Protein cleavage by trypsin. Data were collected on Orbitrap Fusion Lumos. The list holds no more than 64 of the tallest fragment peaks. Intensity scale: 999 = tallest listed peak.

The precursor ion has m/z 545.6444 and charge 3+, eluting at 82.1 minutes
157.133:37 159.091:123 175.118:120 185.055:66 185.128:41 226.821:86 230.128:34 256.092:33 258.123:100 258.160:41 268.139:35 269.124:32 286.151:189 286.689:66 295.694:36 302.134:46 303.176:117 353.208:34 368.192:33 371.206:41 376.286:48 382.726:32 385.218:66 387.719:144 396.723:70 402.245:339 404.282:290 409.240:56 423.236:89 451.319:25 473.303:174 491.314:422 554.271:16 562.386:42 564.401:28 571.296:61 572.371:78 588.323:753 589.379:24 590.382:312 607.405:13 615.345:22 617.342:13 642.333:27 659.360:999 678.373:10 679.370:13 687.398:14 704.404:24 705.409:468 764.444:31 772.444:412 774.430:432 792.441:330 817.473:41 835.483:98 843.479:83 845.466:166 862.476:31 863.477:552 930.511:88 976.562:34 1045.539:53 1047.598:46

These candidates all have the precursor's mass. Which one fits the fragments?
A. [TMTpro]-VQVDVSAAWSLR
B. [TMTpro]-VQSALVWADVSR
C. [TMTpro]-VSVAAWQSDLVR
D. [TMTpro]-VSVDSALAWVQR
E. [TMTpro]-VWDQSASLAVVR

D ([TMTpro]-VSVDSALAWVQR).

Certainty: 99%
Peak labels: int AL-CO (157.133); W immonium (159.091); y1 (175.118); int AL (185.128); int AW-CO (230.128); int AW (258.123); y2-NH3 (286.151); int SVD (302.134); y2 (303.176); int LAW (371.206); a1 (376.286); y3-NH3 (385.218); y3 (402.245); b1 (404.282); b2-H2O (473.303); b2 (491.314); a3 (562.386); y4-NH3 (571.296); b3-H2O (572.371); y4 (588.323); b3 (590.382); y5-NH3 (642.333); y5 (659.360); b4-H2O (687.398); b4 (705.409); a5 (764.444); y6 (772.444); b5-H2O (774.430); b5 (792.441); a6 (835.483); y7 (843.479); b6-H2O (845.466); b6 (863.477); y8 (930.511); b7 (976.562); y9 (1045.539); b8 (1047.598)